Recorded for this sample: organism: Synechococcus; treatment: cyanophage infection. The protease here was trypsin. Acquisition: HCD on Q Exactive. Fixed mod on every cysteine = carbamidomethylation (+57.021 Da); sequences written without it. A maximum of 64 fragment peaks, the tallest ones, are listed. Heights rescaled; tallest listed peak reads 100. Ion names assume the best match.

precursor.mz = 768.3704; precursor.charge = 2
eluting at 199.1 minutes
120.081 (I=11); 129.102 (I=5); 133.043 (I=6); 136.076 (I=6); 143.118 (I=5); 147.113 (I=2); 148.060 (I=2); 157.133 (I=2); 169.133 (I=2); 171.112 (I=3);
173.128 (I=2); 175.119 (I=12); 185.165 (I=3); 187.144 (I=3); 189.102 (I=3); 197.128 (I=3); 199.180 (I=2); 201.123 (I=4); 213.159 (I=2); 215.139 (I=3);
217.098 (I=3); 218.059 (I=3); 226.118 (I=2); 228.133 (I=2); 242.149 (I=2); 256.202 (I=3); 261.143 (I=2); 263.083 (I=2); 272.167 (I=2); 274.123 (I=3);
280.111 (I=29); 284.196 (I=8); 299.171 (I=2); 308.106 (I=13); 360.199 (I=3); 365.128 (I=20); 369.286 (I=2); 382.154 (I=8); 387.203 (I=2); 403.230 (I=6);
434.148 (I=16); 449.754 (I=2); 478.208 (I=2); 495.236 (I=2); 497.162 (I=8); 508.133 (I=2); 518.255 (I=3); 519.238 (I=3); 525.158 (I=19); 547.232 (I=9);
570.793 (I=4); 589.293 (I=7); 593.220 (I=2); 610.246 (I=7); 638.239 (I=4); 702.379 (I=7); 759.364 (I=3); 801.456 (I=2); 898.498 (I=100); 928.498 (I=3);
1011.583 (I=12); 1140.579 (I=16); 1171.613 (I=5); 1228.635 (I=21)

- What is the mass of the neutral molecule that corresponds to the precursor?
  That works out to 1534.726 Da: (m/z − 1.00728) × 2.

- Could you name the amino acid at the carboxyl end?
  Arginine [R].

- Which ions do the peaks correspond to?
  175.12 [y1] | 403.23 [y3] | 518.26 [y4] | 589.29 [y5] | 702.38 [y6] | 898.50 [y8] | 449.75 [y8(2+)] | 1011.58 [y9] | 1171.61 [y10] | 1228.64 [y11] | 308.11 [b2] | 365.13 [b3] | 525.16 [b4] | 638.24 [b5] | 133.04 [a1] | 280.11 [a2] | 497.16 [a4] | 610.25 [a5] | 759.36 [p-H2O(2+)] | 169.13 [internal PV-CO] | 185.17 [internal VI-CO] | 197.13 [internal PV] | 213.16 [internal VI] | 218.06 [internal GC] | 274.12 [internal CI] | 284.20 [internal VIA] | 478.21 [internal FGCI] | 120.08 [imm(F)]

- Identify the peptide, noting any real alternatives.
  CFGCIPVIADLDR
Match confidence: secure, 99%
Competing matches: nothing close

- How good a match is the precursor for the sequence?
  The calculated value is m/z 768.3709, and the resulting error is -0.6 ppm.